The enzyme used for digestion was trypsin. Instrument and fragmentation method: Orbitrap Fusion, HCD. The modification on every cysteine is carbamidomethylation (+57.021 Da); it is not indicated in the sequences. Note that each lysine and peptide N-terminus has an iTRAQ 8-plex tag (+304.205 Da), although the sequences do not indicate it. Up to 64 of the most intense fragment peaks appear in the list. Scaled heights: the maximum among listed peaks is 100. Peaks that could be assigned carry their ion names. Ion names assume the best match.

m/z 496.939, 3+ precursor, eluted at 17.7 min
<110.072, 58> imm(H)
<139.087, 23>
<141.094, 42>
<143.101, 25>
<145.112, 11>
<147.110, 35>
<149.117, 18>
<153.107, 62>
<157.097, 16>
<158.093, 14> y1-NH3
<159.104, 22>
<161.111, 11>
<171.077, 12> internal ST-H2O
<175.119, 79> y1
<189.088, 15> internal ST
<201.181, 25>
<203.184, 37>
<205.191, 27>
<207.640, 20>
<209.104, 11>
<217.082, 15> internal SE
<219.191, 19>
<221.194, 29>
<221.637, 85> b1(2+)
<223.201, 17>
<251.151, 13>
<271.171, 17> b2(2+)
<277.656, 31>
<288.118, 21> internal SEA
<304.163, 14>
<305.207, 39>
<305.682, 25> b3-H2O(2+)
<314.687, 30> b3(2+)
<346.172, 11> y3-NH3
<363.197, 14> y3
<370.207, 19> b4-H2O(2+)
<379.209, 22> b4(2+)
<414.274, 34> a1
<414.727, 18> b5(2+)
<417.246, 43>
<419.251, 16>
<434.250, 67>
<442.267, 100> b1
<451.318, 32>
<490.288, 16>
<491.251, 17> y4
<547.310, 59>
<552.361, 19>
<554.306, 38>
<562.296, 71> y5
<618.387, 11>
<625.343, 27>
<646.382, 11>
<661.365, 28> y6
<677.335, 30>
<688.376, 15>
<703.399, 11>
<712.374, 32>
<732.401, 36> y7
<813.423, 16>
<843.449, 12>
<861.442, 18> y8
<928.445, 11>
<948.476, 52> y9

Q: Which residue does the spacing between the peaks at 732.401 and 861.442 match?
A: It works out to 129.041, which fits glutamate (E) (residue mass 129.043).

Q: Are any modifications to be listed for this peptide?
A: No modification to report.

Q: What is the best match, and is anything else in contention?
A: HVSEAVAQSTR
Reliability: 99%